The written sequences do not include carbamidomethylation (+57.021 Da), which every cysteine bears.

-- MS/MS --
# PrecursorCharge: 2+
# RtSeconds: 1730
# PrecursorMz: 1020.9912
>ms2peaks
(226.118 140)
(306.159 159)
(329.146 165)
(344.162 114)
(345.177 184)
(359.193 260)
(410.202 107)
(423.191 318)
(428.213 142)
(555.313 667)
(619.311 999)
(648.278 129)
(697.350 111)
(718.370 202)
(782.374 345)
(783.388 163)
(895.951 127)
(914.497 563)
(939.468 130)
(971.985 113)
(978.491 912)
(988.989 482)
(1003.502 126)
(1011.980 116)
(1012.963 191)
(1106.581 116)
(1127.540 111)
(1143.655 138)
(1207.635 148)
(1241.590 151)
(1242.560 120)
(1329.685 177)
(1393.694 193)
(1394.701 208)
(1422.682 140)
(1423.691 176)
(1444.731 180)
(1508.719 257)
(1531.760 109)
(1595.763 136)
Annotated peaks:
  226.118 b3-H2O
  344.162 int(PVM[Oxidation])
  345.177 b4
  359.193 y3-CH4SO
  423.191 y3
  428.213 b5-H2O
  555.313 y5-CH4SO
  619.311 y5
  648.278 b7
  697.350 y12^2
  718.370 y6-CH4SO
  782.374 y6
  914.497 y8-CH4SO
  978.491 y8
  988.989 prec-CH4SO^2
  1011.980 prec-H2O^2
  1106.581 y9
  1207.635 y10
  1241.590 b13-H2O
  1393.694 y12
  1394.701 y12 iso1
  1422.682 b14
  1423.691 b14 iso1
  1444.731 y13-CH4SO
  1508.719 y13
  1531.760 y14-CH4SO
  1595.763 y14
Candidates:
#1 VSGTTSN[Deamidated]GETKPVYPVM[Oxidation]EK - firm, 99%
Mods: deamidation on N7 and oxidation on M17
Molecular formula: C87H141N21O33S
Error: -2.1 ppm
Source protein: Sodium- and chloride-dependent GABA transporter 2 (SLC6A13, Q9NSD5)
Residues: 5-23
Species: Homo sapiens
Order taken from the database: V1-T4, G8-E9, P12-V13, P15-V16, M17-K19

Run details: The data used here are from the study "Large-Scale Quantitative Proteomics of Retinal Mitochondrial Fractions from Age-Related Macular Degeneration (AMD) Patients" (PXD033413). The sample material stems from Homo sapiens. Recorded for this sample: material: retinal pigment epithelium, organelle-enriched fraction; clinical group: early AMD (Minnesota Grading System stage 2). The peptides come from proteins digested with trypsin. Mass spectrometer used: Orbitrap Fusion Lumos.